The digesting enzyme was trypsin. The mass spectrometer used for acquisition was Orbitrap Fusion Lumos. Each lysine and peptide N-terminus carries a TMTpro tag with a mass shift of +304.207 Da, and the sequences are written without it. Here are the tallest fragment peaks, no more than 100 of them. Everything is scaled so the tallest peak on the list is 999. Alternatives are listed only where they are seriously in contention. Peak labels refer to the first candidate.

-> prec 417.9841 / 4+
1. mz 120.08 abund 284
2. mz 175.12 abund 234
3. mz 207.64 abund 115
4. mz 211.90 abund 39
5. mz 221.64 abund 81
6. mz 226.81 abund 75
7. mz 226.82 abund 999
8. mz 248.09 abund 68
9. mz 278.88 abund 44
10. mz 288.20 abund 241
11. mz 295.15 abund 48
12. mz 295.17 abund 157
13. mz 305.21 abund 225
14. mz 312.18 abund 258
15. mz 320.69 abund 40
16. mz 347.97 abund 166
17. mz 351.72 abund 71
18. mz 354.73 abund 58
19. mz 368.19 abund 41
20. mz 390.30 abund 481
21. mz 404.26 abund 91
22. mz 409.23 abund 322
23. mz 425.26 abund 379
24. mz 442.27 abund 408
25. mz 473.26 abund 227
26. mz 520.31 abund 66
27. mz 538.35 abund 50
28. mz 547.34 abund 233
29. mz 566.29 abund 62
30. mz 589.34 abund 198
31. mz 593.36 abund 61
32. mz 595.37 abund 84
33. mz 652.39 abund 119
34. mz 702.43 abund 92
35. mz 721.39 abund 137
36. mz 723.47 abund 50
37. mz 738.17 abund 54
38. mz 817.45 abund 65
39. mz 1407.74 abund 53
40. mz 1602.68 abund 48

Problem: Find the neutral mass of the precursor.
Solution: The neutral mass is 1667.907 Da, from (m/z − 1.00728) × 4.

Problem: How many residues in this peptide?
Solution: 11 residues.

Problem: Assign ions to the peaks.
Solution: y1 +R at 175.12; y2 +H at 312.18; y3 +L at 425.26; y4 +I at 538.35; y5 +G at 595.37; b1 +H at 442.27; b1^2 at 221.64; b2 +F at 589.34; b2^2 at 295.17; b3 +L at 702.43; b3^2 at 351.72; b4 +D at 817.45; b4^2 at 409.23; b5^2 +Q at 473.26; b7^2 +EG at 566.29; y2-NH3 at 295.15; immonium F at 120.08; whole tag at 305.21

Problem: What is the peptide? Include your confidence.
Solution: HFLDQEGILHR (0.99)

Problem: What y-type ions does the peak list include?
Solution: y1, y2, y3, y4 and y5.

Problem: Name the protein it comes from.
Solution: Solute-binding protein family 3/N-terminal domain-containing protein (Bd3752, Q6MH13), residues 260 to 270.

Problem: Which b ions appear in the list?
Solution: b1, b2, b3, b4, b5 and b7.

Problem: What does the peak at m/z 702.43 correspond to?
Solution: That's b3 at m/z 702.43, in other words the first 3 residues (HFL), charge 1+.